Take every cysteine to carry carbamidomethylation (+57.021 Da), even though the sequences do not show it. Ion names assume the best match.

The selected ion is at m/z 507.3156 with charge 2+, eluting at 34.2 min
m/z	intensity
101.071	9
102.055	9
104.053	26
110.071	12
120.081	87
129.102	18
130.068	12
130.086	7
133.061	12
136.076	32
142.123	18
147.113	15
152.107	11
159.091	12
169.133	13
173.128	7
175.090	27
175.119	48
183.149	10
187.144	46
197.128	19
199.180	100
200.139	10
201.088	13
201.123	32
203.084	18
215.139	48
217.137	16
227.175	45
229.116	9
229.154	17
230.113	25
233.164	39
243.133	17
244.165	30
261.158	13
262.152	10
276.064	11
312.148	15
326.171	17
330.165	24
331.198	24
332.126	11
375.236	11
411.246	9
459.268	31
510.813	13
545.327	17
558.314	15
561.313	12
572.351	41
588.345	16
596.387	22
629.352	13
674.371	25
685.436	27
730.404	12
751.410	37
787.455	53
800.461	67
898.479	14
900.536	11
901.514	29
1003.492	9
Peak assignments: 102.055 immonium E, 129.102 y1-H2O, 130.086 y1-NH3, 147.113 y1, 199.180 a2, 227.175 b2, 244.165 y2, 331.198 y3, 545.327 y5, 674.371 y6, 787.455 y7, 900.536 y8
Shortlist:
- LLLETISPK	firm
Elemental formula: C47H84N10O14; Monoisotopic mass: 1012.6168 Da; Explained intensity: 24%; Backbone bonds with an ion: 7 of 8; Precursor neutral mass: 1012.617 Da; Residues whose order the peaks leave open: T5-I6
Likely also present: MAEIASDATAFVHR, charge 3, m/z 506.92; its peaks: 175.119 y1, 203.084 b2, 332.126 b3, 411.246 y3, 558.314 y4, 629.352 y5, 1003.492 y9

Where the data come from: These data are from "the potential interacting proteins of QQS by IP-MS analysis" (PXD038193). Sample: Arabidopsis thaliana. Experimental condition: material: anthers; time: flower stage 12-15; genotype: wild type; extract: anti-FLAG immunoprecipitation. Proteins were cut into peptides with trypsin. Data were collected with HCD fragmentation on LTQ.